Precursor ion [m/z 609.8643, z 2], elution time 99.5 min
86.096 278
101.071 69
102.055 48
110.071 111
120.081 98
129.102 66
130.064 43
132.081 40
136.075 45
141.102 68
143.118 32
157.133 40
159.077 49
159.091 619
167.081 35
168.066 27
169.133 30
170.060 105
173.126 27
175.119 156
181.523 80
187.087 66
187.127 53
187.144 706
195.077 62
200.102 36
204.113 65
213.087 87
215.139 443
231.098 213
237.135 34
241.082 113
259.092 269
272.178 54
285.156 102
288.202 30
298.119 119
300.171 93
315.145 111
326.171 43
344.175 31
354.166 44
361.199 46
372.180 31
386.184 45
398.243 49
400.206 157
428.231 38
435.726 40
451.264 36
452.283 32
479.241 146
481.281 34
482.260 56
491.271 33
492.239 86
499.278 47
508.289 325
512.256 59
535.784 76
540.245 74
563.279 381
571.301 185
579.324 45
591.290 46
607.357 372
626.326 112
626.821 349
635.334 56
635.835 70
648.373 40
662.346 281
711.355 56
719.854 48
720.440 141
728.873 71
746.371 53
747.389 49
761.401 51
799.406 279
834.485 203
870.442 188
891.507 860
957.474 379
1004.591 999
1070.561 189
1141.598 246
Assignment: TLLGNLVGYLR
Reliability: very strong
Mods: none | Matched intensity: 40% | Backbone bonds with an ion: 9 of 10 | Observed mass: 1217.714 Da | Residues the ladder does not order: T1-L2
Fragment annotation: 1004.591 [y9], 891.507 [y8], 187.144 [a2], 215.139 [b2], 607.357 [y5], 508.289 [y4], 86.096 [L/I immonium], 834.485 [y7], 175.119 [y1], 720.440 [y6], 285.156 [int. LGN], 482.260 [b5-NH3], 398.243 [int. LLGN], 136.075 [Y immonium], 451.264 [y3], 481.281 [b5-H2O], 288.202 [y2]
Looks chimeric with: EELWQALSAHVAMWR, 3+, precursor 609.64. Ions: 259.092 [b2], 361.199 [y2], 492.239 [y3], 563.279 [y4], 662.346 [y5], 799.406 [y6], 870.442 [b7], 957.474 [b8], 1070.561 [y9], 1141.598 [y10]

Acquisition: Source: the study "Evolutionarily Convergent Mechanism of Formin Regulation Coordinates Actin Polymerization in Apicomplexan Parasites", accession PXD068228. Taxon: Toxoplasma gondii ME49. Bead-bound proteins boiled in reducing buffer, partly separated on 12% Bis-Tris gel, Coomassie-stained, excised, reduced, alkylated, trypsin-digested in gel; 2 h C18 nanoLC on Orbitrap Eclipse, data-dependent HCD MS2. Sample conditions: strain: ME49; extract: in-gel tryptic digest. Protease: trypsin. The mass spectrometer was Orbitrap Eclipse.